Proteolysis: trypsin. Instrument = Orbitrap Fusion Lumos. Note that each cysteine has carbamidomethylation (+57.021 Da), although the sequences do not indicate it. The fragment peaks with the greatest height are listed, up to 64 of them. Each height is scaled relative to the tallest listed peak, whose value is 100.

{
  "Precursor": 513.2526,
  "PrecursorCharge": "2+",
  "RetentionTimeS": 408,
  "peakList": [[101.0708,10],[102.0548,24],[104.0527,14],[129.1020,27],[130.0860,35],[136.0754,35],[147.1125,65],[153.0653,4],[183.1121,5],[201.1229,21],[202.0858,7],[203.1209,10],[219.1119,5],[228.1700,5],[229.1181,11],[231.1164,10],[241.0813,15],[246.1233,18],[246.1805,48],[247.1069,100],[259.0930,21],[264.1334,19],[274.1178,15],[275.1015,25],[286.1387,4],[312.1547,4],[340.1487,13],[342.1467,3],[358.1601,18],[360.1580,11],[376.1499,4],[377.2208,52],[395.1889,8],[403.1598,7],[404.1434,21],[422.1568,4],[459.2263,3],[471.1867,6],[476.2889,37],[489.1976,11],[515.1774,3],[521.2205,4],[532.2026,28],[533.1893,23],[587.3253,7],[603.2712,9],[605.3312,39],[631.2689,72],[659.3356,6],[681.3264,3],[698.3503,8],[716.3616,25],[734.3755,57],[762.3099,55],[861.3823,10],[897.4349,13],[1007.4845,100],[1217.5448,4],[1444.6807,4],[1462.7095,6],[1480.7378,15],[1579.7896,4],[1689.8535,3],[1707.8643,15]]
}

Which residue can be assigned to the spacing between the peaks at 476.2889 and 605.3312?
The gap comes to 129.0423. The residue that fits is glutamate (E), residue mass 129.0426.

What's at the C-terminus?
Lysine (K).

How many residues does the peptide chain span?
Number of residues: 8.

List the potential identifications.
QYEEVMVK [confident]

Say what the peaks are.
| m/z | ion |
|---|---|
| 147.1125 | y1 |
| 246.1805 | y2 |
| 377.2208 | y3 |
| 476.2889 | y4 |
| 605.3312 | y5 |
| 734.3755 | y6 |
| 897.4349 | y7 |
| 129.1020 | y1-H2O |
| 130.0860 | y1-NH3 |
| 228.1700 | y2-H2O |
| 587.3253 | y5-H2O |
| 716.3616 | y6-H2O |
| 274.1178 | b2-H2O |
| 275.1015 | b2-NH3 |
| 403.1598 | b3-H2O |
| 404.1434 | b3-NH3 |
| 532.2026 | b4-H2O |
| 533.1893 | b4-NH3 |
| 631.2689 | b5-H2O |
| 762.3099 | b6-H2O |
| 861.3823 | b7-H2O |
| 101.0708 | a1 |
| 264.1334 | a2 |
| 201.1229 | int EV-CO |
| 203.1209 | int VM-CO |
| 229.1181 | int EV |
| 231.1164 | int VM |
| 241.0813 | int EE-H2O |
| 259.0930 | int EE |
| 340.1487 | int EEV-H2O |
| 342.1467 | int EVM-H2O |
| 358.1601 | int EEV |
| 360.1580 | int EVM |
| 422.1568 | int YEE |
| 459.2263 | int EVMV |
| 489.1976 | int EEVM |
| 521.2205 | int YEEV |
| 102.0548 | imm(E) |
| 104.0527 | imm(M) |
| 136.0754 | imm(Y) |

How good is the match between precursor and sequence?
Calculated m/z 513.2522 implies an error of +0.7 ppm.

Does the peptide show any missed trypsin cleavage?
None were missed.

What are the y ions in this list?
y1, y2, y3, y4, y5, y6 and y7.